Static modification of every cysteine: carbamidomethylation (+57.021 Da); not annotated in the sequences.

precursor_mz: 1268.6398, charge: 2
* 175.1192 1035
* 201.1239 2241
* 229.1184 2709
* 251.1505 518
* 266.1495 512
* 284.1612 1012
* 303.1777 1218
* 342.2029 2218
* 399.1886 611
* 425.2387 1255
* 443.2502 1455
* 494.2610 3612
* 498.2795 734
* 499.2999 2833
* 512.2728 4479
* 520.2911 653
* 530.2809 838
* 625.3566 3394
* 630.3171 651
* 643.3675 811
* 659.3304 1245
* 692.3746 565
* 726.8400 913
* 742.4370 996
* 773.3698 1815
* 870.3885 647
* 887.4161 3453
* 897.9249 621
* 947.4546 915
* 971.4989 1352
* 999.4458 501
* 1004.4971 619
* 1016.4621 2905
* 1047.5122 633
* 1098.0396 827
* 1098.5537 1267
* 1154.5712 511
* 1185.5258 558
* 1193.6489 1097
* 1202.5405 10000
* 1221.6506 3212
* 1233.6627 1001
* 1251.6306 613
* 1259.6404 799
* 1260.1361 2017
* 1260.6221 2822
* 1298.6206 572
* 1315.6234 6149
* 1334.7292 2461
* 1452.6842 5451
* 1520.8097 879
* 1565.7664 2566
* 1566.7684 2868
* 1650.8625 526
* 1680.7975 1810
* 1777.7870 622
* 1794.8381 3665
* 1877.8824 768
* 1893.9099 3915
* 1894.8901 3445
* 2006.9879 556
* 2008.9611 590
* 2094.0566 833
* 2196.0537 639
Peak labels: 175.1192 (y1 +R), 303.1777 (y3 +GA), 499.2999 (y5 +PV), 659.3304 (y6 +C), 773.3698 (y7 +N), 887.4161 (y8 +N), 1016.4621 (y9 +E), 1202.5405 (y10 +W), 1315.6234 (y11 +I), 1452.6842 (y12 +H), 726.8400 (y12++), 1565.7664 (y13 +L), 1680.7975 (y14 +D), 1794.8381 (y15 +N), 897.9249 (y15++), 1893.9099 (y16 +V), 947.4546 (y16++), 2006.9879 (y17 +I), 1047.5122 (y18++ +S), 1098.0396 (y19++ +T), 1154.5712 (y20++ +I), 229.1184 (b2 +DI), 342.2029 (b3 +I), 443.2502 (b4 +T), 530.2809 (b5 +S), 643.3675 (b6 +I), 742.4370 (b7 +V), 971.4989 (b9 +ND), 1221.6506 (b11 +LH), 1334.7292 (b12 +I), 1520.8097 (b13 +W), 870.3885 (y8-NH3), 425.2387 (b4-H2O), 512.2728 (b5-H2O), 625.3566 (b6-H2O), 201.1239 (a2), 1193.6489 (a11), 1259.6404 (p-H2O++), 251.1505 (LH internal), 1260.1361 (p-H2O++ iso1), 1566.7684 (y13 iso1)
Call: DIITSIVNDLHIWENNCPVGAR
Estimated confidence: 99%
Competing matches: none
Mods: only the fixed ones
Chemical formula: C110H174N32O35S
Calculated mass: 2535.2540 Da
Mass error: +4.4 ppm
Bond coverage: 18 of 21
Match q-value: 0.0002

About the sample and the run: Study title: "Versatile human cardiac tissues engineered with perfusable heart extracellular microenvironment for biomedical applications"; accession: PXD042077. This one is from Sus scrofa domesticus. Decellularized porcine heart extracellular matrix (HEM) hydrogel, used as a scaffold for engineered human cardiac tissues, was profiled by bottom-up proteomics. The design tests reproducibility across production batches from one donor (A#1–A#3) and across different donor hearts (A, B, C). Sample conditions: material: decellularized heart extracellular matrix hydrogel. Digestion: trypsin. Recorded with HCD fragmentation (instrument: Q Exactive HF).